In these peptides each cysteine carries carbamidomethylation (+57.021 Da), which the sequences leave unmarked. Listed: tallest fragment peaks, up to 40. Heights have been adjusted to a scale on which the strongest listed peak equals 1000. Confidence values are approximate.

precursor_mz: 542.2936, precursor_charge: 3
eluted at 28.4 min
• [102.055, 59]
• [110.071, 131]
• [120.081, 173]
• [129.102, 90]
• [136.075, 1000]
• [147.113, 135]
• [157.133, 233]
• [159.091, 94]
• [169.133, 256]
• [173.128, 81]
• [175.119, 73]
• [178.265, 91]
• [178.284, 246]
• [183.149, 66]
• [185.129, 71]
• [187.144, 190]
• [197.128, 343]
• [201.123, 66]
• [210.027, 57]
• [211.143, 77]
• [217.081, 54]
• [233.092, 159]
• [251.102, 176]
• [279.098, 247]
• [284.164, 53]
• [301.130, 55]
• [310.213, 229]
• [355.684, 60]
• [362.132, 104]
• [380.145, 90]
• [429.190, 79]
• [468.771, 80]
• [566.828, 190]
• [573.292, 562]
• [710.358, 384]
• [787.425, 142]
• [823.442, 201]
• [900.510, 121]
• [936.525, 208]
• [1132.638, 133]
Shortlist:
- YDTLPVLIHGNGPTK 0.99
PTMs: none
Molecular formula: C74H117N19O22
Error: -1.9 ppm
Cleavages seen: 7 of 14
Protein match: Procollagen-lysine,2-oxoglutarate 5-dioxygenase 1 (PLOD1, Q02809)
Location: 233-247
Taxon: Homo sapiens
Precursor neutral mass: 1623.859 Da
Cleavage: one end was not made by the enzyme
Explained peaks:
ion	m/z
Imm-Y	136.075
y7+	710.358
int. PV	197.128
int. PV-CO	169.133
b2+	279.098
int. LPV	310.213
y9+	936.525
y8+	823.442
y11++	566.828
a2+	251.102
y1+	147.113
y11+	1132.638
Imm-H	110.071
b3-H2O+	362.132
y1-H2O+	129.102
b3+	380.145
y9++	468.771
int. LP	211.143
int. LP-CO	183.149
y7++	355.684
int. DT	217.081

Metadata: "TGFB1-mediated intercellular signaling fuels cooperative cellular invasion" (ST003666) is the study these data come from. This sample is of Homo sapiens origin. The study asks how leader and follower cell subpopulations, isolated from a collectively invading cancer cell population by image-guided selection (SaGA), communicate during cooperative invasion. Conditioned media from the two subpopulations were compared by label-free proteomics to define differences in their secreted proteins. Conditioned media from leader and follower cultures; label-free LC-MS/MS proteomics on Orbitrap Fusion Lumos, searched against human UniProtKB/Swiss-Prot. Experimental condition: material: conditioned medium; strain: follower subpopulation. Cleaved with trypsin. Instrument: Thermo Orbitrap Fusion Lumos Tribrid, HCD.